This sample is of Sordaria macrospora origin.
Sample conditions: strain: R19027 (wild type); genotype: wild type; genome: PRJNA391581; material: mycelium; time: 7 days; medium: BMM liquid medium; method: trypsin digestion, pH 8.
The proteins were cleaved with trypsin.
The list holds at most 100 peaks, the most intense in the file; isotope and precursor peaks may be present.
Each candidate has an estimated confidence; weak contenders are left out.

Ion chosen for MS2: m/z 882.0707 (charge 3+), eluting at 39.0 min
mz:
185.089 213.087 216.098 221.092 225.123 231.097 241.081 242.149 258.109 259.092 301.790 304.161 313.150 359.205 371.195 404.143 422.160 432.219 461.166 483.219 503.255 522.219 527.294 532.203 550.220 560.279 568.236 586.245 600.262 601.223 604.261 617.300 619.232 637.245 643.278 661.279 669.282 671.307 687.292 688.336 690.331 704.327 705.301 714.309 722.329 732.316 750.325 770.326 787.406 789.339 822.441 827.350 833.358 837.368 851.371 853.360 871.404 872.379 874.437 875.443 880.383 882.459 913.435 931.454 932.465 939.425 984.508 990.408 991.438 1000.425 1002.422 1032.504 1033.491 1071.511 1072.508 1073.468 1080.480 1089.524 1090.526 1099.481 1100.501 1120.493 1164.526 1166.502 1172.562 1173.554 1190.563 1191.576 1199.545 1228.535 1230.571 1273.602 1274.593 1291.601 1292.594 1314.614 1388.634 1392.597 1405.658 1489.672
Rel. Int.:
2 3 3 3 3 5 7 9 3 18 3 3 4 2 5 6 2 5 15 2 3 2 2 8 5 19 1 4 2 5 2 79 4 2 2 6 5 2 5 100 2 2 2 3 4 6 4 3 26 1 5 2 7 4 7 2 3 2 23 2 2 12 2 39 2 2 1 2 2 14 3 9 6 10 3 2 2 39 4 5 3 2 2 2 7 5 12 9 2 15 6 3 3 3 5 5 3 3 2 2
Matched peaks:
y2 +ER 304.161
y3 +Q 432.219
y4 +A 503.255
y5 +G 560.279
y6 +G 617.300
y7 +A 688.336
y8 +V 787.406
y9 +S 874.437
y10 +G 931.454
y11 +T 1032.504
y12 +G 1089.524
y13 +T 1190.563
y14 +T 1291.601
y15 +N 1405.658
b2 +EE 259.092
b3 +Y 422.160
b5 +GA 550.220
b6 +S 637.245
b7 +L 750.325
b8 +T 851.371
y6-NH3 600.262
y7-NH3 671.307
y10-H2O 913.435
y12-H2O 1071.511
y13-H2O 1172.562
y14-H2O 1273.602
y14-NH3 1274.593
y15-NH3 1388.634
y16-NH3 1489.672
y20-NH3^2+ 939.425
b2-H2O 241.081
b3-H2O 404.143
b4-H2O 461.166
b5-H2O 532.203
b6-H2O 619.232
b7-H2O 732.316
b8-H2O 833.358
b10-H2O 991.438
b11-H2O 1120.493
a2 231.097
a5 522.219
a7 722.329
internal TN 216.098
internal YG 221.092
internal QE 258.109
y9 isotope 875.443
y10 isotope 932.465
y12-H2O isotope 1072.508
y12 isotope 1090.526
y13 isotope 1191.576
y14 isotope 1292.594
Possible identities: {"EEYGASLTGTETNTTGTGSVAGGAQER": 0.99}
Modified residues: none
Molecular formula: C106H170N32O47
Explained intensity: 75%
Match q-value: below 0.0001
Residues whose order the peaks leave open: G4-A5, G9-T12, E26-R27